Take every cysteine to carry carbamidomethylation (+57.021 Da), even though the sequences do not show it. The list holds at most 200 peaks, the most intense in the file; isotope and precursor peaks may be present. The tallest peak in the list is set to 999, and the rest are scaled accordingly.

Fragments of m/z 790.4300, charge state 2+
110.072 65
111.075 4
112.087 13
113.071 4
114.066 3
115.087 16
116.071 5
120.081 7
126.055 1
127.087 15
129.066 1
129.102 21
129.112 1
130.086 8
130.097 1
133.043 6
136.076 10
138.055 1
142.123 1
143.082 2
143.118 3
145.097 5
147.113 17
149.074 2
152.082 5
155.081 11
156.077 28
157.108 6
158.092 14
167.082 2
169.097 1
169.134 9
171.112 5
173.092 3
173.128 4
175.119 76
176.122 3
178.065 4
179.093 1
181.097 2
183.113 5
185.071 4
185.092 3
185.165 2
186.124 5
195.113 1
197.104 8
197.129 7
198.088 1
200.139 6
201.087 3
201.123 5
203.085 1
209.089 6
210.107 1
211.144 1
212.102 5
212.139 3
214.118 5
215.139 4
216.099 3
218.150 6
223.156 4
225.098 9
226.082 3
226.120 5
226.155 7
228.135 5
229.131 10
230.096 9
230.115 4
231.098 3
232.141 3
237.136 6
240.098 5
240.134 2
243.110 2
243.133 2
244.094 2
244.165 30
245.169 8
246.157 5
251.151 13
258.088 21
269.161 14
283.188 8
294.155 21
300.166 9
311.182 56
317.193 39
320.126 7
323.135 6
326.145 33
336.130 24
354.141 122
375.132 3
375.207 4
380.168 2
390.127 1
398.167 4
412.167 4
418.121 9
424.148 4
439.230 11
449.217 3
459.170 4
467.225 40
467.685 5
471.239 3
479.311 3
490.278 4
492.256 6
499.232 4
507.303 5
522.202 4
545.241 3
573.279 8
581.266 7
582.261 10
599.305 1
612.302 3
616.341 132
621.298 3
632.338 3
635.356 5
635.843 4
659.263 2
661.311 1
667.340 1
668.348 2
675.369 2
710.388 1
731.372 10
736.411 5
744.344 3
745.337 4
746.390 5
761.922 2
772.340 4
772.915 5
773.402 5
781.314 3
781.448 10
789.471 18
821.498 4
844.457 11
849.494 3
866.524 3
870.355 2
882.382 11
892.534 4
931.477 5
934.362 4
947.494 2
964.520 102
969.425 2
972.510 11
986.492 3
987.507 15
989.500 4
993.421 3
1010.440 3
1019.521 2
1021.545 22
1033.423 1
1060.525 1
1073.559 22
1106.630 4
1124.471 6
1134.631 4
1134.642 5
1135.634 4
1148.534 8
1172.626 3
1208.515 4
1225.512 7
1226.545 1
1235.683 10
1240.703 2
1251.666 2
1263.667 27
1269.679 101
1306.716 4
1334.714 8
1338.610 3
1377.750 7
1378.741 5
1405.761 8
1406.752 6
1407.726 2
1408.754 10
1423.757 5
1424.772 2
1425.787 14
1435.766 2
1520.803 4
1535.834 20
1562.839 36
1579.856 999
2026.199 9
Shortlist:
1. GPRPVTQLDGLEAAR: very strong, 99%
PTMs: none
Formula: C67H114N22O22
Monoisotopic mass: 1578.8478 Da
Measured neutral mass: 1578.845 Da
Labelled peaks:
175.119  y1
246.157  y2
317.193  y3
616.341  y6
731.372  y7
844.457  y8
972.510  y9
1073.559  y10
1172.626  y11
1269.679  y12
1425.787  y13
761.922  y14²⁺
155.081  b2
311.182  b3
507.303  b5
736.411  b7
849.494  b8
964.520  b9
1021.545  b10
1134.631  b11
1263.667  b12
632.338  b12²⁺
1334.714  b13
157.108  y1-H2O
158.092  y1-NH3
229.131  y2-NH3
300.166  y3-NH3
1251.666  y12-H2O
1408.754  y13-NH3
294.155  b3-NH3
490.278  b5-NH3
947.494  b9-NH3
127.087  a2
283.188  a3
479.311  a5
821.498  a8
1106.630  a11
1306.716  a13
1579.856  prec
112.087  imm. R-NH3
129.112  imm. R
176.122  y1+i
1135.634  b11+i

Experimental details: The study's record names Spodoptera frugiperda and Trichoplusia ni. The sample: strain: Sf21; material: cells; extract: tryptic peptides, high pH reversed-phase prefractionated; method: MaxQuant Andromeda peak list, HCD FTMS. The protein sample was treated with trypsin for digestion. Fragment m/z values are singly charged equivalents where a charge could be assigned, and as recorded otherwise.